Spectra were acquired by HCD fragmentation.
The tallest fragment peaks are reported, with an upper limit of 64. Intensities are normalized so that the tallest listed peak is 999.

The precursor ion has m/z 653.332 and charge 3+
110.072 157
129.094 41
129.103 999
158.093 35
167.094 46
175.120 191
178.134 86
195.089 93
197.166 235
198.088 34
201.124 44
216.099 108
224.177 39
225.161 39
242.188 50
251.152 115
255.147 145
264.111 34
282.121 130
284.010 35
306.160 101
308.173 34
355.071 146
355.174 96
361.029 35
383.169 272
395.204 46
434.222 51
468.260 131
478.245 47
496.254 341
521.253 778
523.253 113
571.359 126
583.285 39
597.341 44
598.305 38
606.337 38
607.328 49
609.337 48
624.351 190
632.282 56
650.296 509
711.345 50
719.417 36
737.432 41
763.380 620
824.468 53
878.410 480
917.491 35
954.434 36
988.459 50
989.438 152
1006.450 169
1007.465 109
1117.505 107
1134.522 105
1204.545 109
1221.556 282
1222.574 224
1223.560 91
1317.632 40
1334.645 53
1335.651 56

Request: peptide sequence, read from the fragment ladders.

Taking the precursor at m/z 653.332 with its charge of 3+, we get a neutral mass of 1956.974 Da.

Reading the y ions from the C-terminus, with water plus a proton (19.018) as the start:
y1 175.120: +156.102 = R
y2 306.160: +131.040 = M
y3 434.222: +128.062 = Q
y4 521.253: +87.031 = S
y5 650.296: +129.043 = E
y6 763.380: +113.084 = L/I
y7 878.410: +115.030 = D
y9 1134.522: +256.112 = perhaps Q + Q
y10 1221.556: +87.034 = S
y11 1334.645: +113.089 = L/I
From the last y ion up to MH+: 623.34 = residues left unassigned

b-ion ladder, read starting at the N-terminus, from a single proton (1.007):
b2 242.188: +241.181 = a gap, perhaps K + L/I
b ion 624.351: +382.163 = residues left unassigned
b ion 737.432: +113.081 = L/I
b ion 824.468: +87.036 = S

So far the sequence reads <gap 241.181><gap 382.163>LS<gap 256.112>DLESQMR, with masses in place of the unread parts. Mass does not tell L from I, so L stands for either.

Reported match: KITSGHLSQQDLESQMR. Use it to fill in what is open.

Gap 241.181 -> KI (241.179)
Gap 382.163 -> TSGH (382.160)
Gap 256.112 -> QQ (256.117)
Total: 1956.969 Da calculated, 1956.974 Da from the precursor.

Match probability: 0.99
Fragment matches: 521.253 y4, 763.380 y6, 650.296 y5, 878.410 y7, 1221.556 y10, 383.169 internal-TSGH, 175.120 y1, 624.351 b6, 110.072 H immonium, 989.438 y8-NH3, 468.260 b9-NH3^2, 282.121 internal-SGH, 251.152 internal-HL, 1204.545 y10-NH3, 216.099 internal-SQ, 1117.505 y9-NH3, 1134.522 y9, 306.160 y2, 195.089 internal-GH, 1335.651 y11+i, 632.282 y5-H2O, 824.468 b8, 1334.645 y11, 434.222 y3, 242.188 b2, 988.459 y8-H2O, 607.328 b6-NH3, 167.094 internal-GH-CO, 395.204 internal-SGHL, 201.124 internal-LS, 737.432 b7, 1317.632 y11-NH3, 225.161 b2-NH3, 224.177 b2-H2O, 598.305 b11^2, 606.337 b6-H2O, 719.417 b7-H2O, 158.093 y1-NH3, 264.111 internal-SGH-H2O, 198.088 internal-SQ-H2O, 308.173 internal-GHL